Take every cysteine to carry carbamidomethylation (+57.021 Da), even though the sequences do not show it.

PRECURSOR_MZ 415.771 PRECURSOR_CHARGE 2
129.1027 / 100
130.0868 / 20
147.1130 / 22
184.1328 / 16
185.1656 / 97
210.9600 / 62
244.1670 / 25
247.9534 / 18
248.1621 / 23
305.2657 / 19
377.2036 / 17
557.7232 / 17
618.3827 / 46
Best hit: VILKETK
Estimated probability: 98%
PTMs: none
Chemical formula: C38H71N9O11
Monoisotopic mass: 829.5273 Da
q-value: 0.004
From protein: Large ribosomal subunit protein uL6 (rplF, Q0K634)
Residues: 169-175
Residues the ladder does not order: V1-I2, L3-K4
Marked peaks: 129.1027 (y1-H2O) | 130.0868 (y1-NH3) | 147.1130 (y1) | 185.1656 (a2) | 248.1621 (y2) | 377.2036 (y3) | 618.3827 (y5)

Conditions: Sampled organism(s): Cupriavidus necator H16. The peptides result from digestion with trypsin. These spectra were measured on Q Exactive HF. Peaks come from MaxQuant's processed lists, in which most multiply charged fragments are given as 1+.